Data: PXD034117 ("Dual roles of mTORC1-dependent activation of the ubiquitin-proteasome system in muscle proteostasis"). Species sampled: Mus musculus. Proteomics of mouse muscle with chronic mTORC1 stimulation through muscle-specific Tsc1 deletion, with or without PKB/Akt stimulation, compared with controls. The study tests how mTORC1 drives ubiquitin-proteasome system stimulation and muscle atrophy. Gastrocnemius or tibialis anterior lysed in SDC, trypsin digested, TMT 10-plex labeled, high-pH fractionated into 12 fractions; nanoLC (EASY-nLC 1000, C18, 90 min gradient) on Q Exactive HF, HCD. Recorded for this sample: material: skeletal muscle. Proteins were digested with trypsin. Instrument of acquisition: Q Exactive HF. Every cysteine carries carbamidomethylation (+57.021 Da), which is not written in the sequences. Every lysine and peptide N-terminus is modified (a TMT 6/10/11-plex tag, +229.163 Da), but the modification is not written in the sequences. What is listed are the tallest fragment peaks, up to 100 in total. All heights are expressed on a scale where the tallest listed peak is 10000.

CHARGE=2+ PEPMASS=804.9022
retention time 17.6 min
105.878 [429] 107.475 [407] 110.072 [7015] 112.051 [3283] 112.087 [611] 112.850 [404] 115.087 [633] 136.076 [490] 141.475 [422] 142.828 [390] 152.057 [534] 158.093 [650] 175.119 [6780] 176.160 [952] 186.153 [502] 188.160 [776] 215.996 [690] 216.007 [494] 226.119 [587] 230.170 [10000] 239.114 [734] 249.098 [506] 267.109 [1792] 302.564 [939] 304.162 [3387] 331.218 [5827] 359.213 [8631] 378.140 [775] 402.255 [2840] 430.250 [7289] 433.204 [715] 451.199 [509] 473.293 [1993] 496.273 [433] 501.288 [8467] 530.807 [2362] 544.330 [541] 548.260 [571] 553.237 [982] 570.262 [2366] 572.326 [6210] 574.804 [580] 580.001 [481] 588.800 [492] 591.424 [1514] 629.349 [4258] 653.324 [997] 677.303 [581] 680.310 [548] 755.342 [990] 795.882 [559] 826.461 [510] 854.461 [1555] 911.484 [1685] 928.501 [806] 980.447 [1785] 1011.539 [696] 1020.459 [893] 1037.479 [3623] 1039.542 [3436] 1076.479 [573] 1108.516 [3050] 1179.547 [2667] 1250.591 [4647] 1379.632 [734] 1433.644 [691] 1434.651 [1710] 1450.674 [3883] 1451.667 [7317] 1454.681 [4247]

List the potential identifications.
EAAAGPQGQHEER
Assignment confidence: confident, 99%
Runners-up: none

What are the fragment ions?
230.170 = cleaved tag; 359.213 = b1; 501.288 = b3; 430.250 = b2; 110.072 = imm(H); 175.119 = y1; 572.326 = b4; 331.218 = a1; 1250.591 = y12; 629.349 = b5; 1037.479 = y9; 1039.542 = b9; 304.162 = y2; 1108.516 = y10; 402.255 = a2; 1179.547 = y11; 570.262 = y4; 473.293 = a3; 267.109 = internal HE; 980.447 = y8; 911.484 = b8; 854.461 = b7; 653.324 = b11²⁺; 755.342 = y6; 553.237 = y4-NH3; 1020.459 = y9-NH3; 239.114 = internal HE-CO; 433.204 = y3; 1011.539 = a9; 158.093 = y1-NH3; 112.087 = imm(R-NH3); 226.119 = internal PQ; 677.303 = internal PQGQHE; 548.260 = internal PQGQH; 680.310 = y5-H2O; 544.330 = a4; 826.461 = a7; 249.098 = internal HE-H2O; 588.800 = b10²⁺

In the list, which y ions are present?
y1, y2, y3, y4, y6, y8, y9, y10, y11 and y12.